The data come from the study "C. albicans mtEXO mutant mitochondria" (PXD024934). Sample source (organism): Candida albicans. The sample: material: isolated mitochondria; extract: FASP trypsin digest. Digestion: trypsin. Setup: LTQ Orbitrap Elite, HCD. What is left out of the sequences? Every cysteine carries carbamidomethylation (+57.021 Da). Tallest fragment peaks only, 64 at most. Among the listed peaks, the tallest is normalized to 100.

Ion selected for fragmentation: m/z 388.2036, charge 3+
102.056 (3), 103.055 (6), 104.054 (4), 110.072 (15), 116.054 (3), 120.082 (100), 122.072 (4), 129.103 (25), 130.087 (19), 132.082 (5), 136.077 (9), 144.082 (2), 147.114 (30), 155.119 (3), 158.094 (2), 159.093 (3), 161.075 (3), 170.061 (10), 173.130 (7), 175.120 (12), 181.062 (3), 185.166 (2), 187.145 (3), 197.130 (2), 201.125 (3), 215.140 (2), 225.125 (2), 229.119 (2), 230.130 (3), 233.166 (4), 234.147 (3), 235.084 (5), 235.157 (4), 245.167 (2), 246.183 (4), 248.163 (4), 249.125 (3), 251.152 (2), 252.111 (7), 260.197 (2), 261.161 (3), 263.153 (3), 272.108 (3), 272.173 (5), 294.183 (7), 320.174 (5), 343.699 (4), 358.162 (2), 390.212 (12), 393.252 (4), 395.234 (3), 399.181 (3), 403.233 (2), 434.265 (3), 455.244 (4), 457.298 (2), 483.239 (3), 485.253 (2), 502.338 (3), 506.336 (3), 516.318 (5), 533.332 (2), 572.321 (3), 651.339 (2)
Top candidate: FNHIDELFK
Probability correct: 95%
Close rivals: -
Modifications: none | Calculated monoisotopic mass: 1161.5819 Da | Share of listed intensity explained: 55% | Bonds covered: 4 of 8 | Protein match: Glucose N-acetyltransferase 1 (GNT1, Q59ZI3) | Location: 192-200 | Taxon: Candida albicans
Assignments: [(102.056, "E immonium"), (110.072, "H immonium"), (120.082, "F immonium"), (129.103, "y(1)-18"), (130.087, "y(1)-17"), (147.114, "y(1)"), (201.125, "internal ID-28"), (229.119, "internal ID"), (233.166, "internal LF-28"), (251.152, "internal HI"), (252.111, "internal NH"), (261.161, "internal LF"), (294.183, "y(2)"), (358.162, "internal IDE"), (399.181, "b(3)"), (651.339, "y(5)")]